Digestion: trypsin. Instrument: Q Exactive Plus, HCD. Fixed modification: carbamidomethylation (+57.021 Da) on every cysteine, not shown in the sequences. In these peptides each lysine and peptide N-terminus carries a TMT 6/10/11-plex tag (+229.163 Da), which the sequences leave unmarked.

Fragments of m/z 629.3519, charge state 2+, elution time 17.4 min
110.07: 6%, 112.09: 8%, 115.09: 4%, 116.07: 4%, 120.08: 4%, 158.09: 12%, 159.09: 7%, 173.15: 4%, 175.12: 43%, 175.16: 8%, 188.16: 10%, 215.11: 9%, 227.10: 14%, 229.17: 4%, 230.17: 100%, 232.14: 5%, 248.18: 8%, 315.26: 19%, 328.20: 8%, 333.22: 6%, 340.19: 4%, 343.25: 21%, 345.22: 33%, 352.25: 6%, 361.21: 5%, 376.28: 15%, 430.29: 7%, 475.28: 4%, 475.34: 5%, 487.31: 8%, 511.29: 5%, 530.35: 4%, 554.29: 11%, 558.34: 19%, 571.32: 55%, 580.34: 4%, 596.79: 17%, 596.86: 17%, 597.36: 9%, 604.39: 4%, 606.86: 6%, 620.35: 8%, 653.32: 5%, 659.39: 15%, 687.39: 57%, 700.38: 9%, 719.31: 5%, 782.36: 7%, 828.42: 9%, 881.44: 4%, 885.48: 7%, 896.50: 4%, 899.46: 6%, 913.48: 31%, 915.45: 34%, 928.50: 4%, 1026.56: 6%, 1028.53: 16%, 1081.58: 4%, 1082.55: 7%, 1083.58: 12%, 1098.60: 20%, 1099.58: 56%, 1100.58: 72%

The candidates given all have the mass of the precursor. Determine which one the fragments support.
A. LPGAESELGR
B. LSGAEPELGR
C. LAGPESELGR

The answer is B, LSGAEPELGR. Number of matched b and y ions: 8 for A, 14 for B and 8 for C.

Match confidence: near certain, 99%
Fragment matches: 230.17: whole tag | 687.39: b5 | 571.32: y5 | 175.12: y1 | 915.45: y9 | 345.22: y3 | 913.48: b7 | 343.25: b1 | 558.34: b4 | 315.26: a1 | 659.39: a5 | 227.10: int. EP | 158.09: y1-NH3 | 1083.58: b9 | 554.29: y5-NH3 | 828.42: y8 | 215.11: y2-NH3 | 487.31: b3 | 328.20: y3-NH3 | 112.09: R-NH3 immonium | 620.35: p-H2O²⁺ | 430.29: b2 | 885.48: a7 | 1026.56: b8 | 232.14: y2 | 340.19: int. PEL | 530.35: a4